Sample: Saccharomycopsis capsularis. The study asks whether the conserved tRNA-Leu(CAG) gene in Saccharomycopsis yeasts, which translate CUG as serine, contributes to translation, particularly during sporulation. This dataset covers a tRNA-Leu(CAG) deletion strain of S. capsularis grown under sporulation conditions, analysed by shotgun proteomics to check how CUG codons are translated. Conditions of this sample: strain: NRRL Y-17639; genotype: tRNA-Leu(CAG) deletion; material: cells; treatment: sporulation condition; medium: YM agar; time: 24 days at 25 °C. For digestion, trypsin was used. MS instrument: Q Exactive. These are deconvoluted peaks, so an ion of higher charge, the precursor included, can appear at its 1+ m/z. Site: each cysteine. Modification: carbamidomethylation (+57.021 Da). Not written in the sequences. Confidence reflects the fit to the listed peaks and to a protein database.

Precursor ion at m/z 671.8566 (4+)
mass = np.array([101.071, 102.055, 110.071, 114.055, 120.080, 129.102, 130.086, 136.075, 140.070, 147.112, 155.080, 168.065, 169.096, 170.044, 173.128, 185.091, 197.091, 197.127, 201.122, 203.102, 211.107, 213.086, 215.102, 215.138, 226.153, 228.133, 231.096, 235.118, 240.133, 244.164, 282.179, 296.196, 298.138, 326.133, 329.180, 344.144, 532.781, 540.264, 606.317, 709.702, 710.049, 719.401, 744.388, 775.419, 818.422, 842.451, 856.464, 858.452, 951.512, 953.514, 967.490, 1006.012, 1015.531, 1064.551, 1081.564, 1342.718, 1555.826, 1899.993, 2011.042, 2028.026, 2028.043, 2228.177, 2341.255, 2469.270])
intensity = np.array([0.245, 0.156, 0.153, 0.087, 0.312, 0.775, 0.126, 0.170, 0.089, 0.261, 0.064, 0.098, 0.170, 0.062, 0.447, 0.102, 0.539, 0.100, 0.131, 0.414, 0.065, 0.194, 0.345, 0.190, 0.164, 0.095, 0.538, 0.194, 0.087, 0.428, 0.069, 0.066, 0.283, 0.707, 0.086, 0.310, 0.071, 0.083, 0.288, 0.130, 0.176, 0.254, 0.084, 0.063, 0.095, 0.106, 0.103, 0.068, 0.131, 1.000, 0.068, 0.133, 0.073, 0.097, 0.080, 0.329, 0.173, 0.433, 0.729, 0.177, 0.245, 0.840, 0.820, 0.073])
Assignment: (+42.01)-ATELTVQSEKAFQKQPHIFTNPK 99%
Mods: acetylation on the N-terminus
Elemental formula: C121H190N32O37
Matched intensity: 83%
Bond coverage: 16 of 22
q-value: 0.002
Protein match: RP41 (DASC09_014330, A0AAV5QIY5)
Observed mass: 2683.397 Da
Order not shown by the fragments: S8-E9, A11-K14, F19-N21
Ions assigned:
y1	147.112
y2	244.164
y5	606.317
y6	719.401
y7	856.464
y8	953.514
y9	1081.564
y13	1555.826
y14 2+	842.451
y16	1899.993
y17	2028.043
y18 3+	709.702
y19	2228.177
y20	2341.255
b1	114.055
b2	215.102
b3	344.144
y1-H2O	129.102
y1-NH3	130.086
y2-H2O	226.153
y9-NH3	1064.551
y9-NH3 2+	532.781
y17-NH3	2011.042
y17-NH3 2+	1006.012
b2-H2O	197.091
b3-H2O	326.133
b5-H2O	540.264
internal TV-CO	173.128
internal LT-H2O	197.127
internal TV	201.122
internal TE-CO	203.102
internal TE-H2O	213.086
internal LT	215.138
internal VQ	228.133
internal TE	231.096
internal PH	235.118
internal TVQ	329.180
immonium Q	101.071
immonium E	102.055
immonium H	110.071
immonium F	120.080